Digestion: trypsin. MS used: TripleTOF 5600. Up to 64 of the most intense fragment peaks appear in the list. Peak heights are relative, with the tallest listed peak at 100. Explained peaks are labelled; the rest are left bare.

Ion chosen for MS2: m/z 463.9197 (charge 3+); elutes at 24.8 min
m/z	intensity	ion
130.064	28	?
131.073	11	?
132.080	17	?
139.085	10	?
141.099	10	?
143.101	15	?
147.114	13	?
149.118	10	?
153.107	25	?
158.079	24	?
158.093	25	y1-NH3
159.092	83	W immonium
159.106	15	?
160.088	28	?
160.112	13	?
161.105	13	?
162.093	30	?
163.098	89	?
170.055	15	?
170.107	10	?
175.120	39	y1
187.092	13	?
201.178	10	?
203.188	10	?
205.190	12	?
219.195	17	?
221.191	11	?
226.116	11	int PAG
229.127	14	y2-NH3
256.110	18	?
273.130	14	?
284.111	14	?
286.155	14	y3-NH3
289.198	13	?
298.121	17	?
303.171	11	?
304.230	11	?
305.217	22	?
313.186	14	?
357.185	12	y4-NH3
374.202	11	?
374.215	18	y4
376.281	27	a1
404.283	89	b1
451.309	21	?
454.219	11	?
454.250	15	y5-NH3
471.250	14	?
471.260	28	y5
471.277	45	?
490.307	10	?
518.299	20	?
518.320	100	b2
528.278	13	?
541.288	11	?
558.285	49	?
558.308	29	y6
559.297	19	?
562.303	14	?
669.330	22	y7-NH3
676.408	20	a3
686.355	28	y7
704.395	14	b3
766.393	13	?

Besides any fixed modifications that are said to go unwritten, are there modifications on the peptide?
Yes, this peptide has an iTRAQ 8-plex tag on the N-terminus.

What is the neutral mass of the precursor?
Neutral mass = 3 × (m/z − 1.00728) = 1388.737 Da.

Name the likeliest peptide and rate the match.
[+304.2054]-VNWQSPAGAR [firm]

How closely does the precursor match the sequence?
From the calculated m/z, 463.9229, an error of -6.8 ppm follows.

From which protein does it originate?
Transmembrane protein 177 (TMEM177, A0ABI7WSD3), residues 129 to 138.

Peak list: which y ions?
y1, y4, y5, y6 and y7.

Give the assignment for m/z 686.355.
Assignment for m/z 686.355: y7, i.e. the last 7 residues (QSPAGAR), charge 1+.